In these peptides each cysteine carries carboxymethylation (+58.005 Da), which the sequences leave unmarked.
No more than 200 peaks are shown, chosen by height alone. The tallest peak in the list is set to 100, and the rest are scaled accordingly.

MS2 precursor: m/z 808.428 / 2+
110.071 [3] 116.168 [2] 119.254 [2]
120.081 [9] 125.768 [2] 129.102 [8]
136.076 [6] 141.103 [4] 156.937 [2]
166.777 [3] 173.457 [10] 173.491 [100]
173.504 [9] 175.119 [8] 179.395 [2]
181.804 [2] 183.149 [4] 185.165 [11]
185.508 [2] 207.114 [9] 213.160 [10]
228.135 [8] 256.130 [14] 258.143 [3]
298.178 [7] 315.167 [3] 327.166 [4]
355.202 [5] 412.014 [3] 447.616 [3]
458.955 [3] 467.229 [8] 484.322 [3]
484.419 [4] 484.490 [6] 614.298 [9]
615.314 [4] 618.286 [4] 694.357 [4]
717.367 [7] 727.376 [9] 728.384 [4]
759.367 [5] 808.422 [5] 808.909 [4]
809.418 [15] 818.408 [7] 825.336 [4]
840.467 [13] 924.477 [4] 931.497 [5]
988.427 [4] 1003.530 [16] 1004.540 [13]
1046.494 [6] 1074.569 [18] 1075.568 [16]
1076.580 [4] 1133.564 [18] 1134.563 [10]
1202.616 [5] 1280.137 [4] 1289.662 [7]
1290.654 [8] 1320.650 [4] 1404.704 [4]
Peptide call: VLNSQAYLLFYER (99%)
Elemental formula: C76H114N18O21
Intensity explained: 35%
Cleavages seen: 10 of 12
Precursor neutral mass: 1614.841 Da
Stretches of unproven order: V1-L2, Y11-E12
Interpreted peaks:
175.119 y1
467.229 y3
614.298 y4
727.376 y5
840.467 y6
1003.530 y7
1074.569 y8
1202.616 y9
1289.662 y10
213.160 b2
759.367 b7-NH3
185.165 a2
315.167 int. LNS
120.081 imm(F)
136.076 imm(Y)
728.384 y5 13C
1004.540 y7 13C
1075.568 y8 13C
1076.580 y8 13C2
1290.654 y10 13C

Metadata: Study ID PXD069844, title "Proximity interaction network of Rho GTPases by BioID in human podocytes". The sample comes from Homo sapiens. Recorded for this sample: material: immortalized podocytes, streptavidin pulldown; treatment: BioID bait Rac1; genotype: wild type. The protein sample was treated with trypsin for digestion. The peptides were measured on Orbitrap Fusion.